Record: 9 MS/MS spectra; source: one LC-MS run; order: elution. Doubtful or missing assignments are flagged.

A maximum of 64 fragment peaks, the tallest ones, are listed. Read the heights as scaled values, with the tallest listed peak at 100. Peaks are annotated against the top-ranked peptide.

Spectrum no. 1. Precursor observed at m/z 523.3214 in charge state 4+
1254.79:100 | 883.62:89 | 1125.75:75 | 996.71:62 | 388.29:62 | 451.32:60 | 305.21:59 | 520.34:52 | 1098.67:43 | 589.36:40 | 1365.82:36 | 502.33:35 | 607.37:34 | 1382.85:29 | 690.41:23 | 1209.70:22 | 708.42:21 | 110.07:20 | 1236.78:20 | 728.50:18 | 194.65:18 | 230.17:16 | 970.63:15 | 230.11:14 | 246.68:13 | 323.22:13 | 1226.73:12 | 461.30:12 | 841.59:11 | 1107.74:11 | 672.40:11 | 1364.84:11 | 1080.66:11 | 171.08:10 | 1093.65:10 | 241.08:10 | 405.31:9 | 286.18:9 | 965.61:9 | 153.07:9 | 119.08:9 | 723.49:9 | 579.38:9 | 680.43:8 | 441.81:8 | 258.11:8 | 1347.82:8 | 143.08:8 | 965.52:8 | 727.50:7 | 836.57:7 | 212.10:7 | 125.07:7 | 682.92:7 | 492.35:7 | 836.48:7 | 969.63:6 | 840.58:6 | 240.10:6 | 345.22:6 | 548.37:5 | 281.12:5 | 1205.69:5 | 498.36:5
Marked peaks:
451.32  y1 +K(tmtpro)
883.62  y2 +K(tmtpro)
996.71  y3 +I
1125.75  y4 +E
1254.79  y5 +E
1382.85  y6 +Q
520.34  b2 +(tmtpro)-KS
607.37  b3 +S
708.42  b4 +T
836.48  b5 +Q
965.52  b6 +E
1107.74  y4-H2O
1236.78  y5-H2O
1364.84  y6-H2O
1365.82  y6-NH3
682.92  y6-H2O²⁺
502.33  b2-H2O
589.36  b3-H2O
690.41  b4-H2O
405.31  a1
492.35  a2
579.38  a3
680.43  a4
212.10  int. TQ-H2O
230.11  int. TQ
240.10  int. QE-H2O
258.11  int. QE
305.21  whole tag
Top hit: (tmtpro)-KSSTQEEIK(tmtpro)K(tmtpro), very likely, 85%; alternatively K(tmtpro)SSTQEEIK(tmtpro)K(tmtpro), long shot, 15%

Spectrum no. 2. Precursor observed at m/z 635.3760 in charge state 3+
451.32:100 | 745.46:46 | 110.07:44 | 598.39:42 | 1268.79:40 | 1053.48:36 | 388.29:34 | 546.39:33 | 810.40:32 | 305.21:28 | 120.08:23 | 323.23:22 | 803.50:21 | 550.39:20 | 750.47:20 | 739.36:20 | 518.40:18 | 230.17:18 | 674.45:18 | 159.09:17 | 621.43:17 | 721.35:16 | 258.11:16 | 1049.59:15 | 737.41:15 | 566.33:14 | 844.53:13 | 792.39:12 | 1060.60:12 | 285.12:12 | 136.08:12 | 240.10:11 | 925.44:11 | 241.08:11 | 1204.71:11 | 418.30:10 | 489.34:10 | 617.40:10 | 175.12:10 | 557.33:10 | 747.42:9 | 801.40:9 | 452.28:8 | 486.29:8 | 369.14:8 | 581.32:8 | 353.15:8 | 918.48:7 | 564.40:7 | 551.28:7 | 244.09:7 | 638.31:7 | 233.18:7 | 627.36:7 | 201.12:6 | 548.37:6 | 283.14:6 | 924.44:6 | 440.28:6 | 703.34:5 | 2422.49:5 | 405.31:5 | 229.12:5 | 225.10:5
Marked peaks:
451.32  y1 +K(tmtpro)
598.39  y2 +F
745.46  y3 +F
844.53  y4 +V
546.39  b2 +K(tmtpro)L
674.45  b3 +Q
803.50  b4 +E
1060.60  b6 +QE
405.31  a1
518.40  a2
120.08  Imm-F
305.21  whole tag
Top hit: K(tmtpro)LQEQEVFFK(tmtpro), near certain, 98%

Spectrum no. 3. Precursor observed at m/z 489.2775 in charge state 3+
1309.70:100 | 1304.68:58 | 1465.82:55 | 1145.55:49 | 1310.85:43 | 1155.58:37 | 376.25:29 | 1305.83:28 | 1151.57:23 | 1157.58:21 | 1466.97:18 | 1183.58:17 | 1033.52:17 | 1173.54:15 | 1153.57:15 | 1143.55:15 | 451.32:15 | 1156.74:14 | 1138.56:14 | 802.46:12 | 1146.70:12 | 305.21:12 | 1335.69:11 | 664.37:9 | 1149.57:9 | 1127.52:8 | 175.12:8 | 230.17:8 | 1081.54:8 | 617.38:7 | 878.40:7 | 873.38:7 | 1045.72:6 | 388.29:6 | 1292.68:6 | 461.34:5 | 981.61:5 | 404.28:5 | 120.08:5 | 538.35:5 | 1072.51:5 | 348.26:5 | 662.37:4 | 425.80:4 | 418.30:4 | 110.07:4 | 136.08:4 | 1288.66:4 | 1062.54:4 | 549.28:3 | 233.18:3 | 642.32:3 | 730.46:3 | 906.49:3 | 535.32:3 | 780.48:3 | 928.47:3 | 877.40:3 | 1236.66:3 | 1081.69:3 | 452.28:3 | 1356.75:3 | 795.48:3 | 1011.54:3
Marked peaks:
451.32  y1 +K(tmtpro)
538.35  y2 +S
802.46  y4 +LE(na)
1062.54  y6 +ME
404.28  b1 +(tmtpro)-V
535.32  b2 +M
664.37  b3 +E
928.47  b5 +LE(na)
1465.82  prec
305.21  whole tag
Top hit: (tmtpro)-VMELESK(tmtpro) + a sodium ion in place of a proton (+21.982 Da) (site open), toss-up, 40%; alternatively anything else, toss-up, 60%

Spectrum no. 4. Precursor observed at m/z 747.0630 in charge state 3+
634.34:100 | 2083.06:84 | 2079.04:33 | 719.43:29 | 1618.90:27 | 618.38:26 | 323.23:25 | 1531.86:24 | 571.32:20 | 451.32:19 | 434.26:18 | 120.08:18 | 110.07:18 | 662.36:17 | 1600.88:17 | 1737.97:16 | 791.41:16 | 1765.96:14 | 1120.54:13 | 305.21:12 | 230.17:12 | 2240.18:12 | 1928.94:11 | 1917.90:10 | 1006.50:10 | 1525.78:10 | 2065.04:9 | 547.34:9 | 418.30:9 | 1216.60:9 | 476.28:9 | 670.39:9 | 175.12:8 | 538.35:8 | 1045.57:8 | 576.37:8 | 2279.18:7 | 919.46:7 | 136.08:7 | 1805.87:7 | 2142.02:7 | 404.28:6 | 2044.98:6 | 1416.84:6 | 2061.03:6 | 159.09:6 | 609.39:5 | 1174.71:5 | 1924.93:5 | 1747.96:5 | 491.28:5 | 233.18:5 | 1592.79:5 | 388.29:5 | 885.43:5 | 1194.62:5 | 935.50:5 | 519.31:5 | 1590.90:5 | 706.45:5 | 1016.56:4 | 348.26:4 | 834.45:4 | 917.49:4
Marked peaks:
451.32  y1 +K(tmtpro)
538.35  y2 +S
609.39  y3 +A
706.45  y4 +P
491.28  b2 +(tmtpro)-AD
1216.60  b9
348.26  a1
305.21  whole tag
Top hit: (tmtpro)-ADTSSLTVDVMSPASK(tmtpro) and a sodium ion in place of a proton (+21.982 Da), position not fixed by the fragments, toss-up, 40%; alternatively anything else, toss-up, 60%

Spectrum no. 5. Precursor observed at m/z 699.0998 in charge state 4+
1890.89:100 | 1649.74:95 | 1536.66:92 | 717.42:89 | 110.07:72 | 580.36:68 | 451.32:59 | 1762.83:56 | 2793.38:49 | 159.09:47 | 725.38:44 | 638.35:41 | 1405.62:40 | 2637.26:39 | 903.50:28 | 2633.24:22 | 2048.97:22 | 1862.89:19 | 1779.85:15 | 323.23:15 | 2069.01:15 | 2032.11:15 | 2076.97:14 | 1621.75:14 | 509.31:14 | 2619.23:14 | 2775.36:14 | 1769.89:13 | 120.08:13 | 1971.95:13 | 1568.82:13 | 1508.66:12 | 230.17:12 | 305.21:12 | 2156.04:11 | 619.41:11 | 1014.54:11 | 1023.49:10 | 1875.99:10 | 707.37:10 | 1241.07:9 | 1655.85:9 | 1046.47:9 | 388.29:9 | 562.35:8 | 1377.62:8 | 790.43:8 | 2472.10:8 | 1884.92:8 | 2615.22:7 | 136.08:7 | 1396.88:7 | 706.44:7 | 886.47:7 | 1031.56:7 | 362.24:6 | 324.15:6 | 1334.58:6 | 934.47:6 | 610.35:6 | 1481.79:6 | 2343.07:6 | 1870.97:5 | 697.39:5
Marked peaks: -
Top hit: not identified

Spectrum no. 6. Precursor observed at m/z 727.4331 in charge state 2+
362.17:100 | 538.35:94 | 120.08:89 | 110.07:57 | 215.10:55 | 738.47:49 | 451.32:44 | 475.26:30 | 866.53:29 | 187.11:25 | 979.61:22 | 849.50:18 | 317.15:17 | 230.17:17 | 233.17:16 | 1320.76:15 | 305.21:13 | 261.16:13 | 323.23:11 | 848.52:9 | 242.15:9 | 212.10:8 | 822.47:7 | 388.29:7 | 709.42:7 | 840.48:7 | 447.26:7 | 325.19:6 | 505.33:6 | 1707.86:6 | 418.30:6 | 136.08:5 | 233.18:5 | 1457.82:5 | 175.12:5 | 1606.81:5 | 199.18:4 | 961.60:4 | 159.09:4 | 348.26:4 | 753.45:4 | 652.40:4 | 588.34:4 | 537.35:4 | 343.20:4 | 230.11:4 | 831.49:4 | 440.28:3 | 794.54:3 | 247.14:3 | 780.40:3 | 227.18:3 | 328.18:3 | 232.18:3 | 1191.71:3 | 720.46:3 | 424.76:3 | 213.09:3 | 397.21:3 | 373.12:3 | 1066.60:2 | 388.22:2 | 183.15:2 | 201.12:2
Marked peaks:
451.32  y1 +K(tmtpro)
538.35  y2 +S
738.47  y4 +TV
866.53  y5 +Q
979.61  y6 +I
215.10  b2 +DV
362.17  b3 +F
475.26  b4 +I
588.34  b5 +I
720.46  y4-H2O
848.52  y5-H2O
849.50  y5-NH3
424.76  y5-H2O²⁺
961.60  y6-H2O
187.11  a2
447.26  a4
199.18  int. II-CO
201.12  int. TV
212.10  int. QT-H2O
227.18  int. II
230.11  int. QT
233.17  int. FI-CO
242.15  int. IQ
247.14  int. VF
261.16  int. FI
325.19  int. IQT-H2O
343.20  int. IQT
120.08  Imm-F
305.21  whole tag
Top hit: DVFIIQTVSK(tmtpro), near certain, 99%

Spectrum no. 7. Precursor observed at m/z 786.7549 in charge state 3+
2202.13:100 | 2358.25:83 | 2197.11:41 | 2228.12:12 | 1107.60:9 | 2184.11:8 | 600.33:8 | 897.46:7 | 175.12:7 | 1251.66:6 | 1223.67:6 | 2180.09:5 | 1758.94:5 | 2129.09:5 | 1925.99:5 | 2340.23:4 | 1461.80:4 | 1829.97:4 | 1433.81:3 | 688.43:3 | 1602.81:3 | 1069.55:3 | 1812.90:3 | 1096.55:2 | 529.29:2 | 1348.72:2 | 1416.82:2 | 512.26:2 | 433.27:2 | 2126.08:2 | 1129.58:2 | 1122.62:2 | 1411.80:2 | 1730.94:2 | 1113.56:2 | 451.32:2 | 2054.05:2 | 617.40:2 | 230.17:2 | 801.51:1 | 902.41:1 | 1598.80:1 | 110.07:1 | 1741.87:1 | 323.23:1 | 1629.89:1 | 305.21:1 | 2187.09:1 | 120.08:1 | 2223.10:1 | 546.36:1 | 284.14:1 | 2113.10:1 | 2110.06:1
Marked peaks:
175.12  y1 +R
529.29  y4 +PWA
600.33  y5 +A
897.46  y8 +PAE
1107.60  y10 +PL
1741.87  y16
1812.90  y17 +A
1925.99  y18 +L
433.27  b1 +(tmtpro)-Q
546.36  b2 +L
617.40  b3 +A
688.43  b4 +A
801.51  b5 +L
1251.66  b9
1348.72  b10 +P
1461.80  b11 +L
1629.89  b13 +PA
1758.94  b14 +E
1829.97  b15 +A
2113.10  b17 +PW
512.26  y4-NH3
1223.67  a9
1433.81  a11
1730.94  a14
2358.25  prec
305.21  whole tag
Top hit: (tmtpro)-QLAALGQNEPLPAEAPWAR plus a sodium ion in place of a proton (+21.982 Da), site not determined, very likely, 90%

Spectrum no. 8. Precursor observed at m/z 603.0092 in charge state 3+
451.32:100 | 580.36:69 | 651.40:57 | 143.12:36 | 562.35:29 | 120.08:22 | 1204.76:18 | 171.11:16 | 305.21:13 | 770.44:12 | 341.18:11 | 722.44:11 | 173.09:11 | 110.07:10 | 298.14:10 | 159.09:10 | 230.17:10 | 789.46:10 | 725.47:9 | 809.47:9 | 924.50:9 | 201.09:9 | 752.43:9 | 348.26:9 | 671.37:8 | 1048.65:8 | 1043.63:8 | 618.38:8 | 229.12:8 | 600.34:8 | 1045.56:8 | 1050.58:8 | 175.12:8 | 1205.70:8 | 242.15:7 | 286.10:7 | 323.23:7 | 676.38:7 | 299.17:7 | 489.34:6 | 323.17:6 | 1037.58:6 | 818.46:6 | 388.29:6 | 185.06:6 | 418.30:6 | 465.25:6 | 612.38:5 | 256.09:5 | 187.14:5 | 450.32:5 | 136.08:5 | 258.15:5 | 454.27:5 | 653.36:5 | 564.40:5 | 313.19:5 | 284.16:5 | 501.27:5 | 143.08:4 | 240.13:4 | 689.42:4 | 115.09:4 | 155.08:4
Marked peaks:
451.32  y1 +K(tmtpro)
580.36  y2 +E
651.40  y3 +A
722.44  y4 +A
809.47  y5 +S
924.50  y6 +D
1037.58  y7 +L
171.11  b2 +GL
258.15  b3 +S
600.34  b6 +TLQ
671.37  b7 +A
770.44  b8 +V
562.35  y2-H2O
240.13  b3-H2O
341.18  b4-H2O
454.27  b5-H2O
653.36  b7-H2O
752.43  b8-H2O
143.12  a2
115.09  int. AA-CO
143.08  int. AA
173.09  int. AE-CO
201.09  int. AE
229.12  int. LD
242.15  int. LQ
299.17  int. QAV
313.19  int. LQA
305.21  whole tag
Top hit: GLSTLQAVLDSAAEK(tmtpro), near certain, 99%

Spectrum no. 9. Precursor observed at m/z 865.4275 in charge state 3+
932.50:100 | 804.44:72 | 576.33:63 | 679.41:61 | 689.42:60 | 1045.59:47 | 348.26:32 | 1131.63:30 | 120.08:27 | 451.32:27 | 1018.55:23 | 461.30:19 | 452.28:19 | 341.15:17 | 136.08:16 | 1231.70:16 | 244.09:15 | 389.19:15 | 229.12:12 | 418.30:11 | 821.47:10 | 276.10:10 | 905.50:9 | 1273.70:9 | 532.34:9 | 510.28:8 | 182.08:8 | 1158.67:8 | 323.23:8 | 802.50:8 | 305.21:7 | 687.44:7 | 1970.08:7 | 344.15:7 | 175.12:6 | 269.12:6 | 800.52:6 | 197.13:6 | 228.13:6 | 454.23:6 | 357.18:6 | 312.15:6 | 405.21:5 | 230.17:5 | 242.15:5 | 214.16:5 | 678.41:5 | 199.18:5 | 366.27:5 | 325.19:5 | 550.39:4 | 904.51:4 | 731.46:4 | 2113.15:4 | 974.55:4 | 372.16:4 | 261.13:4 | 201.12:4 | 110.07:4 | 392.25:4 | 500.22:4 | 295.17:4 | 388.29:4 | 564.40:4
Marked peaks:
182.08  y1 +Y
295.17  y2 +L
461.30  b2 +(tmtpro)-GV
576.33  b3 +D
689.42  b4 +L
804.44  b5 +D
932.50  b6 +Q
1045.59  b7 +L
1158.67  b8 +L
1273.70  b9 +D
405.21  y3-H2O
904.51  a6
201.12  int. DL-CO
214.16  int. QL-CO
229.12  int. DL
242.15  int. QL
244.09  int. DQ
344.15  int. DLD
357.18  int. LDQ
136.08  Imm-Y
305.21  whole tag
Top hit: (tmtpro)-GVDLDQLLDM(ox)SYEQLMQLY, toss-up, 55%; alternatively (tmtpro)-GVDLDQLLDMSYEQLM(ox)QLY, toss-up, 40%

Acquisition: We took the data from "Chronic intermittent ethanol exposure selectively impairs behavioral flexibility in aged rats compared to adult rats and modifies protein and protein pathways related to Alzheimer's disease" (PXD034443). Sample from Rattus norvegicus. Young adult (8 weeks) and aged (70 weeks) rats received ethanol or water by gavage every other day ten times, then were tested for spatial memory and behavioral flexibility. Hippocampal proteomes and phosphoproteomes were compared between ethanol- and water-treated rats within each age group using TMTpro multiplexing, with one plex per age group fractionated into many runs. Sample conditions: material: hippocampus; time: young adult (8 weeks old at start); tmt mix: ethanol gavage and water gavage rats; fraction: 2. The digest was prepared with trypsin. Data acquired on Q Exactive HF.